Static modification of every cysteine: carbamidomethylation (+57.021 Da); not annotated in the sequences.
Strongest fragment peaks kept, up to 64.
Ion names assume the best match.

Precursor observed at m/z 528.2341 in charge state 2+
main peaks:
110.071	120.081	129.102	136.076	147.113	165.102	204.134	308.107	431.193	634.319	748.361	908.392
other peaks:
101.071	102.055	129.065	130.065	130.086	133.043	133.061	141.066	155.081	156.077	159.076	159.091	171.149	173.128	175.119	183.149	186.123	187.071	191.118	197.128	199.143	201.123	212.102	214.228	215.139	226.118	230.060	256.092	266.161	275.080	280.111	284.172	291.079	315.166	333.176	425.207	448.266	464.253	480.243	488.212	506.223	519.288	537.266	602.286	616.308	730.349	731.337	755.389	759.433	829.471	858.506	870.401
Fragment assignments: y1 (147.113), y2 (204.134), y3 (333.176), y4 (480.243), y5 (537.266), y6 (634.319), y7 (748.361), y8 (908.392), b2 (308.107), y1-H2O (129.102), y1-NH3 (130.086), y2-H2O (186.123), y3-H2O (315.166), y6-H2O (616.308), y7-H2O (730.349), y7-NH3 (731.337), a2 (280.111), int(PG) (155.081), int(EG-CO) (159.076), int(EG) (187.071), int(NP) (212.102), int(CN) (275.080), int(PGFE) (431.193), int(PGFEG) (488.212), immonium E (102.055), immonium F (120.081), immonium C(cam) (133.043)
Leading candidate: FCNPGFEGK
P(correct): 99%
Alternative assignments: none close
Mods: only the fixed ones | Calculated monoisotopic mass: 1054.4542 Da | Explained intensity: 63% | Backbone bonds with an ion: 8 of 8 | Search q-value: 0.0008 | From protein: coagulation factor Xa (f10.L, Q6PAG2) | Measured neutral mass: 1054.454 Da | Peptide ends: one end was not made by the enzyme

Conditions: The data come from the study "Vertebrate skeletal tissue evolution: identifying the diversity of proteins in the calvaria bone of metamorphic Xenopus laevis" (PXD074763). Species: Xenopus laevis. Conditions of this sample: material: calvaria bone (frontoparietal); time: stage NF60 (metamorphic tadpole). Proteolysis was carried out with trypsin. Measured on Q Exactive HF-X. Note that fragments of known charge are reported as if singly charged.